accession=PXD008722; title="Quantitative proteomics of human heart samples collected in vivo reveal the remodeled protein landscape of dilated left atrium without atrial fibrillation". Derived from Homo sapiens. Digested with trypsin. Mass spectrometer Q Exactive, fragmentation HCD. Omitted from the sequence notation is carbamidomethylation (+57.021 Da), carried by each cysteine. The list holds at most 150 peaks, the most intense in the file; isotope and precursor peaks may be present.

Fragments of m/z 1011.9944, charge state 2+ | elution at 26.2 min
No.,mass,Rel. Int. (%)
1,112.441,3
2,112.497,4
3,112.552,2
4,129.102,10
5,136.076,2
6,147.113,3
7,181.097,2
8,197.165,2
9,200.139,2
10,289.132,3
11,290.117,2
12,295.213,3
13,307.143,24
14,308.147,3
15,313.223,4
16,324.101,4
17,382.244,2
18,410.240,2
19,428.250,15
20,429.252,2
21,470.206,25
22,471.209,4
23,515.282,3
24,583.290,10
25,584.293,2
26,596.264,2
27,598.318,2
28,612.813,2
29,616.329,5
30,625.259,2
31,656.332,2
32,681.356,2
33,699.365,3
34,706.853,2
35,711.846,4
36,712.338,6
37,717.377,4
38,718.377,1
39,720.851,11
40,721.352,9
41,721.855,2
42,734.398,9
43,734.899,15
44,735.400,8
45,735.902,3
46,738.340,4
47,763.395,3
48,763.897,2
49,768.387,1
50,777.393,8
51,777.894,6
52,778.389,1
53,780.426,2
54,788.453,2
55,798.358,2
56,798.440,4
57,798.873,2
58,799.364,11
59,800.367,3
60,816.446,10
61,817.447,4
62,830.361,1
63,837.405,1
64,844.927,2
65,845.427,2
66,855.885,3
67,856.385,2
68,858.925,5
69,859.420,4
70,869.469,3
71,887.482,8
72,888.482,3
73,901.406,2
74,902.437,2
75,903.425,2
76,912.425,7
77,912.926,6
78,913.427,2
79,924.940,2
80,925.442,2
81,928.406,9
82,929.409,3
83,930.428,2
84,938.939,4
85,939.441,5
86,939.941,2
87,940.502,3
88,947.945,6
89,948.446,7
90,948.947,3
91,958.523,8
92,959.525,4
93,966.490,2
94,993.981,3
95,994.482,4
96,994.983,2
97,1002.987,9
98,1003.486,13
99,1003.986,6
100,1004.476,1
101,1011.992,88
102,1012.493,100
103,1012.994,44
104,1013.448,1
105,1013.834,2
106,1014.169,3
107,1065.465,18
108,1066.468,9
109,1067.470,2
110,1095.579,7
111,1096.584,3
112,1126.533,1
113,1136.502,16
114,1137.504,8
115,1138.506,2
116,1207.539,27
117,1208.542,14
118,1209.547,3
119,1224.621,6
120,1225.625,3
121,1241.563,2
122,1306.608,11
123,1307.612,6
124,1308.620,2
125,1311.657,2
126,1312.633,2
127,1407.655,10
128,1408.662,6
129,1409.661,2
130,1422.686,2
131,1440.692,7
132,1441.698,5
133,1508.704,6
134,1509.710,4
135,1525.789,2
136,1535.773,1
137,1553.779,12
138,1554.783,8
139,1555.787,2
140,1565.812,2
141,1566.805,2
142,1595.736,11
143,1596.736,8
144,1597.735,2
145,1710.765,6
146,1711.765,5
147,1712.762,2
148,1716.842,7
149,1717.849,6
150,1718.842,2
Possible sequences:
#1 KALDSTTVAAHESEIYCK (99%)
Modified residues: only the fixed ones
Theoretical neutral mass: 2021.9728 Da
Precursor error: +0.7 ppm
Matched intensity: 88%
Backbone bonds with an ion: 17 of 17
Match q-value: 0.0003
From protein: Cysteine and glycine-rich protein 3 (CSRP3, P50461)
Protein's organism: Homo sapiens
Peak identities: 147.113 y1 +K, 307.143 y2 +C, 470.206 y3 +Y, 583.290 y4 +I, 712.338 y5 +E, 799.364 y6 +S, 928.406 y7 +E, 1065.465 y8 +H, 1136.502 y9 +A, 1207.539 y10 +A, 1306.608 y11 +V, 1407.655 y12 +T, 1508.704 y13 +T, 1595.736 y14 +S, 1710.765 y15 +D, 855.885 y15 2+, 912.425 y16 2+ +L, 947.945 y17 2+ +A, 200.139 b2 +KA, 313.223 b3 +L, 428.250 b4 +D, 515.282 b5 +S, 616.329 b6 +T, 717.377 b7 +T, 816.446 b8 +V, 887.482 b9 +A, 958.523 b10 +A, 1095.579 b11 +H, 1224.621 b12 +E, 612.813 b12 2+, 1311.657 b13 +S, 656.332 b13 2+, 1440.692 b14 +E, 720.851 b14 2+, 1553.779 b15 +I, 777.393 b15 2+, 1716.842 b16 +Y, 858.925 b16 2+, 938.939 b17 2+ +C, 129.102 y1-H2O, 289.132 y2-H2O, 290.117 y2-NH3, 903.425 y16-H2O 2+, 295.213 b3-H2O, 410.240 b4-H2O, 598.318 b6-H2O, 699.365 b7-H2O, 798.440 b8-H2O, 869.469 b9-H2O, 940.502 b10-H2O, 1422.686 b14-H2O, 711.846 b14-H2O 2+, 1535.773 b15-H2O, 768.387 b15-H2O 2+, 930.428 b17-NH3 2+, 788.453 a8, 1525.789 a15, 1002.987 prec-H2O 2+, 1003.486 prec-NH3 2+, 1011.992 prec 2+, 324.101 int(YC), 136.076 imm. Y, 308.147 y2 M+1, 429.252 b4 M+1, 471.209 y3 M+1, 584.293 y4 M+1, 718.377 b7 M+1, 721.352 b14 2+ M+1, 721.855 b14 2+ M+2, 777.894 b15 2+ M+1, 778.389 b15 2+ M+2, 800.367 y6 M+1, 817.447 b8 M+1, 856.385 y15 2+ M+1, 859.420 b16 2+ M+1, 888.482 b9 M+1, 912.926 y16 2+ M+1, 913.427 y16 2+ M+2, 929.409 y7 M+1, 939.441 b17 2+ M+1, 939.941 b17 2+ M+2, 948.446 y17 2+ M+1, 948.947 y17 2+ M+2, 959.525 b10 M+1, 1003.986 prec-NH3 2+ M+1, 1012.493 prec 2+ M+1, 1012.994 prec 2+ M+2, 1066.468 y8 M+1, 1067.470 y8 M+2, 1096.584 b11 M+1, 1137.504 y9 M+1, 1138.506 y9 M+2, 1208.542 y10 M+1, 1209.547 y10 M+2, 1225.625 b12 M+1, 1307.612 y11 M+1, 1308.620 y11 M+2, 1408.662 y12 M+1, 1409.661 y12 M+2, 1441.698 b14 M+1, 1509.710 y13 M+1, 1554.783 b15 M+1, 1555.787 b15 M+2, 1596.736 y14 M+1, 1597.735 y14 M+2, 1711.765 y15 M+1, 1712.762 y15 M+2, 1717.849 b16 M+1, 1718.842 b16 M+2